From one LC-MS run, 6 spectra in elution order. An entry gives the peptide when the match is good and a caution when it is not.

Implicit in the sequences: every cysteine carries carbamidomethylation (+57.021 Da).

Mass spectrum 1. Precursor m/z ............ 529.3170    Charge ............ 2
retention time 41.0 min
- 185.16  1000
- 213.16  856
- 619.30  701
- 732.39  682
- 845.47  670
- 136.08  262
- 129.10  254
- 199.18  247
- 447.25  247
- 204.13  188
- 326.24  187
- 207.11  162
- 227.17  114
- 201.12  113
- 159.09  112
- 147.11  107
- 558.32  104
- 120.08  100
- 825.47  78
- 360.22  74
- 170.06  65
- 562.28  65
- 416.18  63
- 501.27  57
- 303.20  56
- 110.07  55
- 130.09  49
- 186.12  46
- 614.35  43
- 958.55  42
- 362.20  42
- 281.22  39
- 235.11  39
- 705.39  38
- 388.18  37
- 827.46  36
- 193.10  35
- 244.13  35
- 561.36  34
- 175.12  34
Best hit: VIILGDSGVGK, 0.95
Calculated mass: 1056.6179 Da; Measured neutral mass: 1056.619 Da; Order not fixed by the main ion series: none
Fragment ions: y1-H2O 129.10, y1-NH3 130.09, y1 147.11, a2 185.16, y2-H2O 186.12, int(II-CO) 199.18, y2 204.13, b2 213.16, int(II) 227.17, int(SGV) 244.13, y3 303.20, b3 326.24, y4 360.22, y5 447.25, y6 562.28, y7 619.30, y8 732.39, y9-H2O 827.46, y9 845.47, y10 958.55

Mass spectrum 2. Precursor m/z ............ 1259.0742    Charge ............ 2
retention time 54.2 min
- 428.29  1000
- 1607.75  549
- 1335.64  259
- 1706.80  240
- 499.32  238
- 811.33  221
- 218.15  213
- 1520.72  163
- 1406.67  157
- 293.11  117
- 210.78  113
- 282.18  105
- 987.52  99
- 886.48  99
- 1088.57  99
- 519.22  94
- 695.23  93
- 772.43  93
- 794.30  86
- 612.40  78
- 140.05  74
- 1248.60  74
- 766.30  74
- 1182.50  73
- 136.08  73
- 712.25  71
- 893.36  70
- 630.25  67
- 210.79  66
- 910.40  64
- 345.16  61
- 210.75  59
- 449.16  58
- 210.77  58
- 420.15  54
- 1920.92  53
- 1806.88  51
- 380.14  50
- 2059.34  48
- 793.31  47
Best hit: YESSMNVVSNASCTTNCLAPIAK, 0.99
Calculated mass: 2516.1345 Da; Measured neutral mass: 2516.134 Da; Order not fixed by the main ion series: Y1-E2, S4-N6, P20-I21, A22-K23
Fragment ions: immonium Y 136.08, y2 218.15, int(LAP) 282.18, b2 293.11, int(MNV) 345.16, b3 380.14, int(SSMN) 420.15, y4 428.29, b4-H2O 449.16, y5 499.32, y6 612.40, b6-NH3 695.23, b6 712.25, y7 772.43, b7-H2O 793.31, b7-NH3 794.30, b7 811.33, y8 886.48, b8-NH3 893.36, b8 910.40, y9 987.52, y10 1088.57, b11 1182.50, y11 1248.60, y12 1335.64, y13 1406.67, y14 1520.72, y15 1607.75, y16 1706.80

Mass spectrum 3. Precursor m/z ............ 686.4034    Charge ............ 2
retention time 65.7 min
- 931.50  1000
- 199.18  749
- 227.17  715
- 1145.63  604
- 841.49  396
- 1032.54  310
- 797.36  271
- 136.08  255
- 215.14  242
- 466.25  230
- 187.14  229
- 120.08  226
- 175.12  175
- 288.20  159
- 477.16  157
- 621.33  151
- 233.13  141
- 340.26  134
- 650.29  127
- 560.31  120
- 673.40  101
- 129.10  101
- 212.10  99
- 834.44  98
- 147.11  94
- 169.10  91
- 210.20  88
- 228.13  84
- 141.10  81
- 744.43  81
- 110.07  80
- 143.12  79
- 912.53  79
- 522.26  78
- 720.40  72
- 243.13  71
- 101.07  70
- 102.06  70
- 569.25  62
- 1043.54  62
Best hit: IILTPNVVEFAR, 0.99
Calculated mass: 1370.7922 Da; Measured neutral mass: 1370.792 Da; Order not fixed by the main ion series: E9-A11
Fragment ions: immonium E 102.06, immonium F 120.08, y1 175.12, int(LT-CO) 187.14, a2 199.18, int(PN) 212.10, int(LT) 215.14, b2 227.17, b3 340.26, y8++ 466.25, y4 522.26, y5 621.33, y6 720.40, y7 834.44, y8 931.50, y9 1032.54, y10 1145.63

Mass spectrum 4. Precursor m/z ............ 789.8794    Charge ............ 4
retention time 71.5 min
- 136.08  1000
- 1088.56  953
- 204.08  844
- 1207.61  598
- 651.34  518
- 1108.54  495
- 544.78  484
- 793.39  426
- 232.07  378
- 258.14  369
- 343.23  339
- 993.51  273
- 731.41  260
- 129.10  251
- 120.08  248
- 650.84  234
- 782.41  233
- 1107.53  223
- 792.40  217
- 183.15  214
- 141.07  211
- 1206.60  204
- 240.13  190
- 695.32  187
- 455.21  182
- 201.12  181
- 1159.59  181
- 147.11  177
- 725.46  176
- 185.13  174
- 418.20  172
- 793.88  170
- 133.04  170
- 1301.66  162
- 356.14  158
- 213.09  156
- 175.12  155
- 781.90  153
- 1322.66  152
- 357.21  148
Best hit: CAPLEDFGGLHPDPNLTYAPDLVEEMKK, 0.60 / none of these, 0.40
Measured neutral mass: 3155.488 Da
Fragment ions: immonium F 120.08, y1-H2O 129.10, a1 133.04, immonium Y 136.08, y1 147.11, a2 204.08, b2 232.07, int(PLED) 455.21, y9++ 544.78, y9 1088.56, y10 1159.59, y11 1322.66

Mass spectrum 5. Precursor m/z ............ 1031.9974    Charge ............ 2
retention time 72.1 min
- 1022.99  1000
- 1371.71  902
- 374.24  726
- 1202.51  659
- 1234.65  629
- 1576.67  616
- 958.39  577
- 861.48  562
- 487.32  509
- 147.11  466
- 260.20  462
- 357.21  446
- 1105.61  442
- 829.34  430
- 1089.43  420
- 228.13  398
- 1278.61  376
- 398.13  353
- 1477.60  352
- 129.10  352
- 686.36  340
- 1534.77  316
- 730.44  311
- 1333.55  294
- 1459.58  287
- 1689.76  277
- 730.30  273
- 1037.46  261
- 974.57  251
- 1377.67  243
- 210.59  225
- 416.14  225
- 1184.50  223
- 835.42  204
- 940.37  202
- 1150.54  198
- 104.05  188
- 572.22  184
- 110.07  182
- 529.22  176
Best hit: EGNDLYHEMIMSGVINLK, 0.99
Calculated mass: 2061.9863 Da; Measured neutral mass: 2061.980 Da; Order not fixed by the main ion series: E1-D4, S12-G13
Fragment ions: immonium M 104.05, immonium H 110.07, y1-H2O 129.10, y1 147.11, int(IN) 228.13, y2 260.20, y3-NH3 357.21, y3 374.24, b4-H2O 398.13, b4 416.14, y4 487.32, b5 529.22, y12++ 686.36, b13-H2O++ 730.30, y7 730.44, b7 829.34, y8 861.48, b8-H2O 940.37, b8 958.39, y9 974.57, prec-H2O++ 1022.99, b9 1089.43, y10 1105.61, b10-H2O 1184.50, b10 1202.51, y11 1234.65, b11 1333.55, y12 1371.71, b13-H2O 1459.58, b13 1477.60, y13 1534.77, b14 1576.67, b15 1689.76

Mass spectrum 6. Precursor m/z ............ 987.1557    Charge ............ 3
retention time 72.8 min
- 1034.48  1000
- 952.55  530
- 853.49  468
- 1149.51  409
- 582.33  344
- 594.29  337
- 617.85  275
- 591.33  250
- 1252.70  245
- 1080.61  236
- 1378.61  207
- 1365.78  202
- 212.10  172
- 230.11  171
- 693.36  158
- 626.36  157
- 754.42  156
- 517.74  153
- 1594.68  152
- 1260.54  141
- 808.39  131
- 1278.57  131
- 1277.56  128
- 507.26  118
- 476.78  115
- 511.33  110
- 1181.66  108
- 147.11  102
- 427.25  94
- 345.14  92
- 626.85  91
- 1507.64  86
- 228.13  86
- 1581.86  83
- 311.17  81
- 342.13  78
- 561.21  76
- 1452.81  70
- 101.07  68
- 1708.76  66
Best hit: RQLIDQVVQTALSETQDPEDVSCTVK, 0.90
Calculated mass: 2958.4604 Da; Measured neutral mass: 2958.445 Da; Order not fixed by the main ion series: R1-I4, P18-E19, C23-V25
Fragment ions: immonium Q 101.07, y1 147.11, int(QT-H2O) 212.10, int(QV) 228.13, int(QT) 230.11, int(DPE) 342.13, int(TQD) 345.14, b7++ 427.25, b8++ 476.78, y4 507.26, b4 511.33, y9++ 517.74, b10-H2O++ 582.33, b10++ 591.33, y5 594.29, b11-H2O++ 617.85, b5 626.36, b11++ 626.85, y6 693.36, b6 754.42, y7 808.39, b7 853.49, b8 952.55, y9 1034.48, b9 1080.61, y10 1149.51, b10 1181.66, b11 1252.70, y11-NH3 1260.54, y11 1277.56, y11 13C 1278.57, b12 1365.78, y12 1378.61, b13 1452.81, y13 1507.64, b14 1581.86, y14 1594.68

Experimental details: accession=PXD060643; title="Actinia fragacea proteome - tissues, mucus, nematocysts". Sampled organism(s): Actinia fragacea. The sample was digested using trypsin. Which instrument? Q Exactive HF.